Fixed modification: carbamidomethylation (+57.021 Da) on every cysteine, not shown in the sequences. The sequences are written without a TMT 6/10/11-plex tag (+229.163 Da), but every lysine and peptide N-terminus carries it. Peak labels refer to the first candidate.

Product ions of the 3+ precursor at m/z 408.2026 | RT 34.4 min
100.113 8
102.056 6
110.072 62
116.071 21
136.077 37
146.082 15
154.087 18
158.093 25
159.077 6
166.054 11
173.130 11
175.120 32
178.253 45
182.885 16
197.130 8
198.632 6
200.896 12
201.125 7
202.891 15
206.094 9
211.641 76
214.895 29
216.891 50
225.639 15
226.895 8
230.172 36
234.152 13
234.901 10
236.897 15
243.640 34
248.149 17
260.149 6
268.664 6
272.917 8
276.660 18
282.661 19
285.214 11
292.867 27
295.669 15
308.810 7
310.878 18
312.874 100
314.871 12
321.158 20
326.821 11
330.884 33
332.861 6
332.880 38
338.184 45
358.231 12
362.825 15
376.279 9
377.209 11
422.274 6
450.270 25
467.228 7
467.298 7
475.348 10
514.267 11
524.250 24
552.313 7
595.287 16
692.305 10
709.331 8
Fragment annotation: y1 (175.12); y2 (338.18); y3 (467.23); y4 (524.25); y5 (595.29); y6 (709.33); b1 (377.21); b2 (514.27); y1-NH3 (158.09); y2-NH3 (321.16); y6-NH3 (692.31); b2-CH4SO (450.27); imm E (102.06); imm H (110.07); imm Y (136.08); intact tag (230.17)
Rank 1: M[Oxidation]HNAGEYR [0.98]
Calculated mass: 1221.5763 Da | Species: Desulfitobacterium hafniense | Order not fixed by the main ion series: none

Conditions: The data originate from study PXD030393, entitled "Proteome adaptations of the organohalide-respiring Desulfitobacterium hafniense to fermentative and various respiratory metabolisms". In terms of species, the sample is from Desulfitobacterium hafniense DCB-2. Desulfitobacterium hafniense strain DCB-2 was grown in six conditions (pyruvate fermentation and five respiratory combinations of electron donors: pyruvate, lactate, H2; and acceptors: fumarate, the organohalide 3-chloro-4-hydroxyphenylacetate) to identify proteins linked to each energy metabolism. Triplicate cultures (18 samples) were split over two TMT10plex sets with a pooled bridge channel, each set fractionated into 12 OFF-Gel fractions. Sample details: strain: DCB-2; material: cells; extract: OFF-Gel peptide fraction; fraction: 09. Cleaved with trypsin. Fragmentation was carried out by HCD, with Orbitrap Fusion Lumos as the instrument.